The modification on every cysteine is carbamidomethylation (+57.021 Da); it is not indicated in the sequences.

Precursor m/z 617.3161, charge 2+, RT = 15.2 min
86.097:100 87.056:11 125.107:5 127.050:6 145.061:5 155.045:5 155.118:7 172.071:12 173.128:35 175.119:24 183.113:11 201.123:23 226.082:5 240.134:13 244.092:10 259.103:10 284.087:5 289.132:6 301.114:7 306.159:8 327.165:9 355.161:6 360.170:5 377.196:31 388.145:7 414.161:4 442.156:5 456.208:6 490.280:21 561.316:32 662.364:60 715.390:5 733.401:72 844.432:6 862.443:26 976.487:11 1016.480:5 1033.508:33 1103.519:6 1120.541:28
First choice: LSGNEATAIAMR
Match confidence: 0.99
Runners-up: -
Modified residues: none
Chemical formula: C50H88N16O18S
Precursor mass error: -0.5 ppm
Backbone bonds with an ion: 11 of 11
Protein match: Pyruvate flavodoxin/ferredoxin oxidoreductase domain protein (Cthe_2392, A3DI15)
Residues: 7-18
Species: Acetivibrio thermocellus
Fragment matches: 86.097 is imm. L/I, 87.056 is imm. N, 127.050 is internal SG-H2O, 145.061 is internal SG, 172.071 is internal GN, 173.128 is a2, 175.119 is y1, 183.113 is b2-H2O, 201.123 is b2, 226.082 is internal NE-H2O, 240.134 is b3-H2O, 244.092 is internal NE, 259.103 is internal SGN, 289.132 is y2-NH3, 301.114 is internal GNE, 306.159 is y2, 355.161 is b4-NH3, 360.170 is y3-NH3, 377.196 is y3, 388.145 is internal SGNE, 490.280 is y4, 561.316 is y5, 662.364 is y6, 715.390 is y7-H2O, 733.401 is y7, 844.432 is y8-H2O, 862.443 is y8, 976.487 is y9, 1016.480 is y10-NH3, 1033.508 is y10, 1103.519 is y11-NH3, 1120.541 is y11

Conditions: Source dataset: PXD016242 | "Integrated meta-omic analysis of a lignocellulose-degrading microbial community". Cleaved with trypsin. MS instrument: Q Exactive | fragmentation: HCD.